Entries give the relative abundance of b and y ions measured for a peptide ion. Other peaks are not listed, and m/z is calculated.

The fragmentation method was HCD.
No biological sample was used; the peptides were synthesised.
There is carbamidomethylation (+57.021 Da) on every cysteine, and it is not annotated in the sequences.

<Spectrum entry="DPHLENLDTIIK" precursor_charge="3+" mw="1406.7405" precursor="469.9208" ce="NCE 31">
<mass>147.113 187.144 213.087 237.668 260.197 295.181 296.640 350.146 351.723 353.661 373.281 410.203 463.230 474.329 518.241 589.356 592.273 702.440 706.315 816.483 819.400 1035.474</mass>
<I>54.7 18.7 2.8 1.6 73.7 1.4 5.3 14.0 3.2 5.8 23.0 2.7 12.7 63.5 1.7 100.0 27.6 18.1 51.1 4.9 6.9 2.2</I>
<assignment>"y1" "y3++" "b2" "y4++" "y2" "y5++" "b5++" "b3" "y6++" "b6++" "y3" "b7++" "b4" "y4" "b9++" "y5" "b5" "y6" "b6" "y7" "b7" "b9"</assignment>
</Spectrum>

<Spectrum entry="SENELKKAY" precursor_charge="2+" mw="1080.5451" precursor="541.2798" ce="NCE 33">
<mass>182.081 217.082 253.118 331.125 376.221 381.213 415.224 433.243 450.743 460.167 497.764 509.308 573.251 622.392 701.346 751.435 829.441 865.478 900.479</mass>
<I>75.1 100.0 41.0 22.2 4.0 68.0 7.2 75.0 30.5 40.3 23.2 52.6 12.9 49.4 2.2 23.1 20.0 52.0 17.4</I>
<assignment>"y1" "b2" "y2" "b3" "y6++" "y3" "b7++" "y7++" "b8++" "b4" "y8++" "y4" "b5" "y5" "b6" "y6" "b7" "y7" "b8"</assignment>
</Spectrum>

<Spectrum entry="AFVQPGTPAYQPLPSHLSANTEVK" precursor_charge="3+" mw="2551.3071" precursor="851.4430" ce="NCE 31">
<mass>147.113 219.113 246.181 318.181 446.240 476.271 499.767 590.314 591.809 648.351 661.352 696.878 701.362 748.384 842.439 861.468 869.452 877.957 926.484 977.007 982.007 998.527 1005.518 1032.515 1054.045 1085.559 1182.611 1295.695 1392.748 1520.807 1683.870 1754.907 1851.960</mass>
<I>4.9 100.0 9.3 34.3 6.1 3.2 3.3 4.9 14.5 1.3 5.0 9.2 2.1 15.4 4.8 9.4 1.2 1.9 31.3 2.2 0.8 5.3 2.7 1.2 29.1 3.4 42.0 4.0 52.4 1.8 4.0 1.2 1.9</I>
<assignment>"y1" "b2" "y2" "b3" "b4" "y4" "y9++" "y5" "y11++" "y12++" "y6" "y13++" "b7" "y7" "y15++" "y8" "b9" "y16++" "y17++" "y18++" "b19++" "y9" "y19++" "b10" "y20++" "y10" "y11" "y12" "y13" "y14" "y15" "y16" "y17"</assignment>
</Spectrum>

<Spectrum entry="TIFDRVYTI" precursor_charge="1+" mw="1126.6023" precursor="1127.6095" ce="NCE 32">
<mass>215.139 477.234 633.336 651.382 732.404 895.467 913.478 996.515</mass>
<I>13.0 8.6 40.4 100.0 8.1 9.6 6.5 17.2</I>
<assignment>"b2" "b4" "b5" "y5" "b6" "b7" "y7" "b8"</assignment>
</Spectrum>

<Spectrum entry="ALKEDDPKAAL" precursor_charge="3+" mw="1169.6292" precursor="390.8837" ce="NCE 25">
<mass>132.102 185.128 203.139 221.637 250.166 274.176 279.150 307.679 313.223 336.664 385.190 402.271 442.266 449.237 484.756 493.761 499.324 520.275 550.303 557.293 614.351 672.320 729.378 769.373 858.420 897.468 968.505 986.515</mass>
<I>63.9 24.1 10.7 0.4 45.8 2.1 5.3 1.0 4.0 20.5 0.9 15.0 8.1 13.5 55.2 84.2 95.7 100.0 45.2 18.1 3.7 71.0 3.5 3.0 9.6 4.0 2.0 0.4</I>
<assignment>"y1" "b2" "y2" "b4++" "y5++" "y3" "b5++" "y6++" "b3" "b6++" "b7++" "y4" "b4" "b8++" "b9++" "y9++" "y5" "b10++" "y10++" "b5" "y6" "b6" "y7" "b7" "y8" "b8" "b9" "y9"</assignment>
</Spectrum>

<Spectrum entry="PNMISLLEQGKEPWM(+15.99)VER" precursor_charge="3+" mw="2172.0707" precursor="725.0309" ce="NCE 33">
<mass>175.119 212.103 304.162 343.143 403.230 417.202 456.228 543.260 550.265 574.282 638.311 656.344 702.832 736.345 759.375 815.917 833.397 859.433 915.975 962.440 981.495 1026.529 1038.516 1083.550 1090.535 1147.556 1211.645 1275.615 1340.688 1404.658</mass>
<I>20.8 100.0 3.4 60.7 3.8 3.3 11.9 2.0 3.9 7.3 11.7 6.6 7.3 2.7 22.8 13.7 58.8 42.1 23.0 27.2 21.2 3.6 24.3 19.0 8.1 23.4 7.1 8.1 7.1 9.6</I>
<assignment>"y1" "b2" "y2" "b3" "y3" "y6++" "b4" "b5" "y4" "y9++" "y10++" "b6" "y11++" "y5" "y12++" "y13++" "y6" "y14++" "y15++" "y7" "y16++" "b9" "y17++" "b10" "y8" "y9" "b11" "y10" "b12" "y11"</assignment>
</Spectrum>

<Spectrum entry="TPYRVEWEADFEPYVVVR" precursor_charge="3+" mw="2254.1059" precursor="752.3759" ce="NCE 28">
<mass>175.119 199.108 274.187 318.197 362.171 366.724 373.256 373.695 466.735 472.324 504.779 518.272 531.256 566.775 617.341 624.288 635.388 697.822 732.440 746.383 762.344 810.870 861.483 932.462 1008.551 1029.010 1061.505 1077.536 1123.578 1132.542 1194.615 1247.569 1323.658 1394.638 1523.680</mass>
<I>4.1 2.5 3.7 0.8 0.4 40.8 7.6 1.3 5.1 8.6 0.6 2.3 16.2 6.6 3.5 35.5 8.6 5.0 100.0 13.2 6.1 0.6 18.6 8.6 8.9 1.6 9.8 0.9 8.1 6.0 5.3 17.9 0.8 3.9 8.1</I>
<assignment>"y1" "b2" "y2" "y5++" "b3" "y6++" "y3" "b6++" "b7++" "y4" "y8++" "b4" "b8++" "b9++" "b5" "b10++" "y5" "b11++" "y6" "b6" "b12++" "b13++" "y7" "b7" "y8" "y16++" "b8" "y17++" "y9" "b9" "y10" "b10" "y11" "b11" "b12"</assignment>
</Spectrum>

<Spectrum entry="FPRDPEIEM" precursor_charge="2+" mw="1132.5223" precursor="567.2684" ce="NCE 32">
<mass>150.058 258.632 279.101 307.158 371.680 401.230 428.222 516.257 613.309 742.352 855.436 984.479 986.461</mass>
<I>37.9 1.5 3.4 2.1 9.3 2.2 2.7 14.3 2.9 100.0 40.4 25.3 4.4</I>
<assignment>"y1" "b4++" "y2" "b5++" "b6++" "b3" "b7++" "b4" "b5" "b6" "b7" "b8" "y8"</assignment>
</Spectrum>